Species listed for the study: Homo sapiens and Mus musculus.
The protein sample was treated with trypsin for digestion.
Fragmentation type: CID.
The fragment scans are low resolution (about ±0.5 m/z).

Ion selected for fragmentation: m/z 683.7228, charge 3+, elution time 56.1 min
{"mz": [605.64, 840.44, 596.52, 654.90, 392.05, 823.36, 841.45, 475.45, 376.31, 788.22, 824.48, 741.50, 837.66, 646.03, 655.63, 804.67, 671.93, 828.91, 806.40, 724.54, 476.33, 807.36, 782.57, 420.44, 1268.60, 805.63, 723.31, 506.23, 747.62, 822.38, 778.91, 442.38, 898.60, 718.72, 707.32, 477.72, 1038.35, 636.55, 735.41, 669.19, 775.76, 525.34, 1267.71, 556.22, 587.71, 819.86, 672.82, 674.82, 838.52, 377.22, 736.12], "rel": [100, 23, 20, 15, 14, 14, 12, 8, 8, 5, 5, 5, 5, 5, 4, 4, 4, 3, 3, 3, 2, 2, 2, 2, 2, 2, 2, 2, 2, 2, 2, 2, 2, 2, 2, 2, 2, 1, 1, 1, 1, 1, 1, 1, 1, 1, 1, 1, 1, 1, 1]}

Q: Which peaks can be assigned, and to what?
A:
376.31,y1+ +K[+229.1629]
475.45,y2+ +V
782.57,y5+ +PPL
392.05,y5++
420.44,y6++ +G
605.64,y10++
654.90,y11++ +V
804.67,y14++ +NGQ
741.50,b7+
840.44,b8+ +V
788.22,b16++
837.66,b17++ +V
646.03,y11-H2O++
823.36,b8-NH3+
596.52,y10-H2O++ or b6-NH3+
377.22,y1+ iso1
476.33,y2+ iso1
824.48,b8-NH3+ iso1
841.45,b8+ iso1

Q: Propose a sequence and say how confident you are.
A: TLNINGQVPTGDGPPLVK[+229.1629]
Reliability: very high